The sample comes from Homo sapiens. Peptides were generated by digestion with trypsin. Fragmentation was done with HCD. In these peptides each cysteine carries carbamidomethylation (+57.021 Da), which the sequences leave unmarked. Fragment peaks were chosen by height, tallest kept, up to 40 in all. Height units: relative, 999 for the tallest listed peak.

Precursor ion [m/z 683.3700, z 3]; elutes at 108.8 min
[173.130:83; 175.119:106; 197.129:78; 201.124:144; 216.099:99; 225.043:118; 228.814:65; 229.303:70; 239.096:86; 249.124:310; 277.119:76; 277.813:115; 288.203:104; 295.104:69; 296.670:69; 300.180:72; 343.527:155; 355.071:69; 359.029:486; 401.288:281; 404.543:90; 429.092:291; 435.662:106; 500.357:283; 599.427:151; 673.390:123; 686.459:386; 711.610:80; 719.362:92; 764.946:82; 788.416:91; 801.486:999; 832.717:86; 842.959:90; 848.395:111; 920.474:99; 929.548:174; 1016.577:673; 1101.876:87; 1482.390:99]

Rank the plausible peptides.
FESEILEAISQN(+0.98)SVVIIR
Match confidence: confident

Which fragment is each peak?
173.130 = int. IS-CO; 175.119 = y1; 201.124 = int. IS; 216.099 = int. SQ; 249.124 = a2; 277.119 = b2; 288.203 = y2; 401.288 = y3; 500.357 = y4; 599.427 = y5; 686.459 = y6; 719.362 = b6; 801.486 = y7; 929.548 = y8; 1016.577 = y9

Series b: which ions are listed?
b2 and b6.